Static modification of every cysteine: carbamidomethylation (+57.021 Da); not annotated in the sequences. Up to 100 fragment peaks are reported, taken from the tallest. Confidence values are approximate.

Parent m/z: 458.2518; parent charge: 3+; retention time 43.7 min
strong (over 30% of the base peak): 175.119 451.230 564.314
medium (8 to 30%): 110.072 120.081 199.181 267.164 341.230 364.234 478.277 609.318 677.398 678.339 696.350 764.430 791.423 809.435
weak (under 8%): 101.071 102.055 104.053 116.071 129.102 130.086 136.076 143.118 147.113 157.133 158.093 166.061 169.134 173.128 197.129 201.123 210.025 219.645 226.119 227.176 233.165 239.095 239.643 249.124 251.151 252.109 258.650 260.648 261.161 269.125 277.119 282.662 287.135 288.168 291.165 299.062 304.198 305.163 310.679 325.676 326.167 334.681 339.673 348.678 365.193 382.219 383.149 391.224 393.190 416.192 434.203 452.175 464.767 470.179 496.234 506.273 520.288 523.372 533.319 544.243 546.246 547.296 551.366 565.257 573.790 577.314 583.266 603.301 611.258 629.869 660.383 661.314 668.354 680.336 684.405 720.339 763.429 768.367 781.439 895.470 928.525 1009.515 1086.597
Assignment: ILHNMSLLFER [high]
Mods: none; Calculated monoisotopic mass: 1371.7333 Da; Precursor error: +0.2 ppm; Share of listed intensity explained: 70%; Bonds covered: 8 of 10; Measured neutral mass: 1371.734 Da; Residues whose order the peaks leave open: F9-E10
Labelled peaks: [(451.230, "y3"), (564.314, "y4"), (175.119, "y1"), (120.081, "imm F"), (696.350, "b6"), (677.398, "y5"), (678.339, "b6-H2O"), (110.072, "imm H"), (809.435, "b7"), (364.234, "b3"), (791.423, "b7-H2O"), (764.430, "y6"), (478.277, "b4"), (609.318, "b5"), (199.181, "a2"), (226.119, "y3++"), (434.203, "y3-NH3"), (251.151, "internal LH"), (277.119, "internal FE"), (252.109, "internal HN"), (287.135, "y2-NH3"), (233.165, "internal LF-CO"), (104.053, "imm M"), (282.662, "y4++"), (1009.515, "y8"), (249.124, "internal FE-CO"), (173.128, "internal SL-CO"), (365.193, "internal LHN"), (668.354, "a6"), (470.179, "internal HNMS"), (339.673, "b6-H2O++"), (348.678, "b6++"), (496.234, "internal LHNM"), (227.176, "b2"), (305.163, "b5++"), (158.093, "y1-NH3"), (573.790, "y9++"), (201.123, "internal SL"), (102.055, "imm E"), (781.439, "a7"), (895.470, "y7"), (383.149, "internal HNM"), (239.643, "b4++"), (261.161, "internal LF")]

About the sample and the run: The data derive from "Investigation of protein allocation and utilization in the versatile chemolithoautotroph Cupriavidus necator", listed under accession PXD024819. The origin of the sample is Cupriavidus necator H16. Sample details: strain: H16 (DSM 428); genome: GCA_000009285.2; material: whole cells; setting: chemostat steady state; medium: minimal medium, ammonium limitation (fructose carbon source); dilution rate: 0.20 per hour. Digestion enzyme: trypsin. Acquisition details: instrument Q Exactive HF, fragmentation HCD.